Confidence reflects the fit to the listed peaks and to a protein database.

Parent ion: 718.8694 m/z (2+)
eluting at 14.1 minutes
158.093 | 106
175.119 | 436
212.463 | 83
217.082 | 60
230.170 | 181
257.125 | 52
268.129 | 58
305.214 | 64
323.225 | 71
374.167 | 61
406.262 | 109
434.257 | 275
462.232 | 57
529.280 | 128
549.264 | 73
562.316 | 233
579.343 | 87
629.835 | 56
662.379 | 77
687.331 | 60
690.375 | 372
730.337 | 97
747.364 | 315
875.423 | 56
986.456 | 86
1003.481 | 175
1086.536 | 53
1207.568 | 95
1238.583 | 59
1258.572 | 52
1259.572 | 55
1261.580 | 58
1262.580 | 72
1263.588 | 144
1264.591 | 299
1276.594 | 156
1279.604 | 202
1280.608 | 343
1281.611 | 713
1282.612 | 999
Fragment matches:
175.119  y1
462.232  y4
549.264  y5
747.364  y7
875.423  y8
1003.481  y9
434.257  b1
562.316  b2
690.375  b3
158.093  y1-NH3
374.167  y3-NH3
730.337  y7-NH3
986.456  y9-NH3
406.262  a1
662.379  a3
305.214  whole tag
Ranked matches:
1. [TMTpro]-EQQPTSASER: secure, 99%
PTMs: a TMTpro tag on the N-terminus
Calculated mass: 1435.7228 Da
Error: +1.0 ppm
Cleavages seen: 6 of 9
Protein match: Nucleoprotein TPR (Tpr, F6ZDS4)
Taxon: Mus musculus

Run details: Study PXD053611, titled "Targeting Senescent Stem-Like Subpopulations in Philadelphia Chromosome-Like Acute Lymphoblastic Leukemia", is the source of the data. Sample from Mus musculus. Conditions of this sample: run type: fraction series; material: leukemia cells from xenograft; health: CRLF2-rearranged Ph-like B-cell acute lymphoblastic leukemia; treatment: ruxolitinib in vivo; extract: TiO2 phosphopeptide enrichment; mixed channels: ruxolitinib 0, 3, 7, 28, 56 days in two xenograft models; fraction: 19. Enzymatic digestion was performed using trypsin. For these measurements the instrument was Q Exactive HF and fragmentation was done by HCD.